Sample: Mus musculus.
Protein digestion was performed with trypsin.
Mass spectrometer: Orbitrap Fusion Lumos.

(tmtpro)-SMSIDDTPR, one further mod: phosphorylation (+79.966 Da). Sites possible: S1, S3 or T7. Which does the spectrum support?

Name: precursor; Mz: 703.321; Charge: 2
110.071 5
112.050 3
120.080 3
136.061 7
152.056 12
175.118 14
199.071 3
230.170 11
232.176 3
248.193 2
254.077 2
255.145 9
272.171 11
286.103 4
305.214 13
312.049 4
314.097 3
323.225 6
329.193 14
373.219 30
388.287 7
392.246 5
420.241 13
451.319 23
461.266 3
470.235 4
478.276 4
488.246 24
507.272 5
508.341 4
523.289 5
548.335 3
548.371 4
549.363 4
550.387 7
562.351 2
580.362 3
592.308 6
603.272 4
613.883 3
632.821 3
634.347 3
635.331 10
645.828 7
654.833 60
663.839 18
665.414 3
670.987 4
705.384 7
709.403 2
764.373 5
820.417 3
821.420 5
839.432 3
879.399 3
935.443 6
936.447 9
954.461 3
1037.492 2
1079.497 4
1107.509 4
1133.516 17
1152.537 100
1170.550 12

The signal assigned to b1 at 392.246 and b2 at 523.289 is compatible with S3 and not with S1. y3 at 373.219, y4 at 488.246 and y5 at 603.272 will fit S3 but will not fit T7. site: S3 | peptide: (tmtpro)-SMS(ph)IDDTPR.

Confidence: near certain
Peak annotations: 175.12 -> y1 | 255.15 -> y2-NH3 | 272.17 -> y2 | 305.21 -> tag ion | 373.22 -> y3 | 392.25 -> b1 | 470.24 -> y4-H2O | 488.25 -> y4 | 523.29 -> b2 | 592.31 -> b3-H3PO4 | 603.27 -> y5 | 705.38 -> b4-H3PO4 | 820.42 -> b5-H3PO4 | 935.44 -> b6-H3PO4